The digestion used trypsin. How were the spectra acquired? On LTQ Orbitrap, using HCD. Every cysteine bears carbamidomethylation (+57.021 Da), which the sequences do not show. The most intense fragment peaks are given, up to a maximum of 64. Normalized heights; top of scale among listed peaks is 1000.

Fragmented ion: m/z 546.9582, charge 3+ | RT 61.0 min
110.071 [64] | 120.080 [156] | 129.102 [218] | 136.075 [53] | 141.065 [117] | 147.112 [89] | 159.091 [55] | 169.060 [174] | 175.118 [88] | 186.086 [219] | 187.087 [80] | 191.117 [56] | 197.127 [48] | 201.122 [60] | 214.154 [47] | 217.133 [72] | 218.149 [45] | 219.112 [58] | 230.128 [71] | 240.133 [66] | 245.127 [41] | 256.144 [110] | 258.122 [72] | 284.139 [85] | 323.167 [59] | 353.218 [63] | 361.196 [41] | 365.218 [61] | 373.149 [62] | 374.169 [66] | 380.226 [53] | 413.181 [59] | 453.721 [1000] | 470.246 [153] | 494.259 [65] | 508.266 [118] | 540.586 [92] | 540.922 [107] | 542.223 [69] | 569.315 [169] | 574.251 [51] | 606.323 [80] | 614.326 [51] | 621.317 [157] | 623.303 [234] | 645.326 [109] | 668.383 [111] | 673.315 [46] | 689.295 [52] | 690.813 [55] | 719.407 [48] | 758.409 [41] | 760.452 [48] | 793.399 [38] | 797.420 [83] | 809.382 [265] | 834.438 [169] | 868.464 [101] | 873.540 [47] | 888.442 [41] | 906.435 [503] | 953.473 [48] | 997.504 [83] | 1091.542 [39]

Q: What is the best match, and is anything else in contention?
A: {"QLGVPFEAEVVSAHR": "98%"}

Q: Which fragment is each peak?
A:
569.32  y5
621.32  y11++
120.08  imm(F)
470.25  y4
668.38  y6
868.46  y8
175.12  y1
797.42  y7
997.50  y9
110.07  imm(H)
380.23  b4-H2O
953.47  b9-H2O
214.15  a2
Another precursor seems to contribute: EKCEGFELHFWR (3+), giving y2 361.20, y3 508.27, y4 645.33, y5 758.41, y8 1091.54